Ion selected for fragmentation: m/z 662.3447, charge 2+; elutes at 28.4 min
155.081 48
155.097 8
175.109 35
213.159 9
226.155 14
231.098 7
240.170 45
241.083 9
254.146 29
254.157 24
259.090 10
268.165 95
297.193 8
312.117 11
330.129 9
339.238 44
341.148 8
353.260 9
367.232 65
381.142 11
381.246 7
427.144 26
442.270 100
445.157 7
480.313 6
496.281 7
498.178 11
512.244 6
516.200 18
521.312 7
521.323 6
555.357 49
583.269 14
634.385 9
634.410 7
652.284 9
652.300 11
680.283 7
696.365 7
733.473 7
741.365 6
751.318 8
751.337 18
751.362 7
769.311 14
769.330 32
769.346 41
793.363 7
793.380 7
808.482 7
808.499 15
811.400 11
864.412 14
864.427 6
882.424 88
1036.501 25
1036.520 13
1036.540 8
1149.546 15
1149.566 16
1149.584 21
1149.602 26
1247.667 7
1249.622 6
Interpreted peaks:
- 175.109: y2
- 231.098: a2
- 241.083: b2-H2O
- 259.090: b2
- 268.165: int. IPG
- 312.117: b3-H2O
- 330.129: b3
- 341.148: int. DAPG
- 427.144: b4-H2O
- 442.270: y5
- 445.157: b4
- 498.178: b5-H2O
- 516.200: b5
- 521.312: int. PGVIPG
- 555.357: y6
- 751.318: b8-H2O
- 769.330: b8
- 808.499: y9
- 864.412: b9-H2O
- 882.424: b9
- 1036.501: b11
- 1149.584: b12
Putative peptide: EEADAPGVIPGIVG
Match confidence: 0.99
Elemental formula: C58H94N14O21; Error: +2.3 ppm; Intensity explained: 49%; Backbone bonds with an ion: 8 of 13; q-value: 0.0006; From protein: CD99 antigen (CD99, P14209); Organism: Homo sapiens; Precursor neutral mass: 1322.675 Da

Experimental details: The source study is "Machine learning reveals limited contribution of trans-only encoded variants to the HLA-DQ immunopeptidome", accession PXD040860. Organism(s): Homo sapiens. Data were acquired on peptides that had not been treated with a protease. Measured on TripleTOF 5600.